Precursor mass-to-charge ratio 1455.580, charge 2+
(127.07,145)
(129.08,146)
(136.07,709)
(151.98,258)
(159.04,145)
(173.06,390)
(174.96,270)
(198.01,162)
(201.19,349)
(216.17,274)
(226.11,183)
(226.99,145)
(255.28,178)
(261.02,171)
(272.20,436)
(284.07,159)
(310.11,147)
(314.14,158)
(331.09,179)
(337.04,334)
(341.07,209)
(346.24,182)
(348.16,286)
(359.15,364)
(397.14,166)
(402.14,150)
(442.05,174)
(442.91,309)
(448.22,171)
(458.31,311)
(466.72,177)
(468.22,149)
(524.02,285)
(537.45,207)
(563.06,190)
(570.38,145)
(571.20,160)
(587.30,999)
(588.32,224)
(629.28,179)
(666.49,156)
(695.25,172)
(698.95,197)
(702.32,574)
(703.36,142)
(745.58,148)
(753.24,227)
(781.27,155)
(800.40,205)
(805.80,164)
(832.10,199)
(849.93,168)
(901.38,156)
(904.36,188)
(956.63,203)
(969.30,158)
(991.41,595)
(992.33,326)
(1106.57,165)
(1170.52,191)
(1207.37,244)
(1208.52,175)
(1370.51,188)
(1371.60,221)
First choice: not identified
Neutral mass: 2909.145 Da

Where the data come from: The analysed material came from Mus musculus. The peptides were measured on Orbitrap Fusion Lumos. MS2 resolution: low (0.5 m/z tolerance).